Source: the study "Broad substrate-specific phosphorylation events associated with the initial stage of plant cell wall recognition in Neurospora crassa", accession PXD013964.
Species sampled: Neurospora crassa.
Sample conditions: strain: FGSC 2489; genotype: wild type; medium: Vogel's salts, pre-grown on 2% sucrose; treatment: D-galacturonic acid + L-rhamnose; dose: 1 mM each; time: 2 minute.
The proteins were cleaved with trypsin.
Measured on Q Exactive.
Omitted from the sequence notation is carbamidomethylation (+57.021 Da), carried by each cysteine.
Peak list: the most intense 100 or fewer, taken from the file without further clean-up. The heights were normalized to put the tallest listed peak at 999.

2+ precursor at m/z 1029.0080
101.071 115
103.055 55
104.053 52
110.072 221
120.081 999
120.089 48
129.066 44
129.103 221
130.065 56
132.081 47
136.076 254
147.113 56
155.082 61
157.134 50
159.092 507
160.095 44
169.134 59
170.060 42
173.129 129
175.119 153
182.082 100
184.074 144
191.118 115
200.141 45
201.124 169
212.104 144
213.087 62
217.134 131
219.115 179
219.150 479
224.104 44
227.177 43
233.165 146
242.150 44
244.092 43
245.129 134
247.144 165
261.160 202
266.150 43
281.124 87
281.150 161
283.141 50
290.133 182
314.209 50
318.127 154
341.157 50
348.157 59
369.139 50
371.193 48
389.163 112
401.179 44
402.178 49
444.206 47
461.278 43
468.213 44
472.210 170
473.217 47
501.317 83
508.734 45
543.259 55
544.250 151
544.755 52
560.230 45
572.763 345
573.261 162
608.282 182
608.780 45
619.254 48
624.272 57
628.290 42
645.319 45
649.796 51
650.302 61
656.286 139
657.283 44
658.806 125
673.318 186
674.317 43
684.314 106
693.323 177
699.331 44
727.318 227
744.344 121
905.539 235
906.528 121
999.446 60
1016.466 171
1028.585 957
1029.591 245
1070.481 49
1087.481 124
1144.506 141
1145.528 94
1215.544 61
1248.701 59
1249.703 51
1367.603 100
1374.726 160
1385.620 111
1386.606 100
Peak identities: 104.053 (immonium M), 120.081 (immonium F), 136.076 (immonium Y), 159.092 (immonium W), 160.095 (immonium W iso1), 182.082 (y1), 281.150 (y2), 290.133 (a2), 314.209 (SLL internal), 318.127 (b2), 389.163 (b3), 461.278 (SLLF internal), 560.230 (b5), 645.319 (a6), 656.286 (b6-17), 673.318 (b6), 674.317 (b6 iso1), 727.318 (b7-17), 744.344 (b7), 999.446 (b11-17), 1016.466 (b11), 1070.481 (b12-17), 1087.481 (b12), 1144.506 (b13), 1215.544 (b14), 1385.620 (b16-18), 1386.606 (b16-17)
Candidates:
  WMAGNLASGGAAGATSLLFVY [firm]
Chemical formula: C94H141N23O27S
Precursor mass error: -3.6 ppm
Bond coverage: 11 of 20
Source protein: ADP,ATP carrier protein (aac, P02723)
Location: 117-137
Protein's organism: Neurospora crassa
Neutral mass: 2056.001 Da
Specificity: one end was not made by the enzyme
Order taken from the database: W1-M2, G4-N5, S8-A11, T15-F19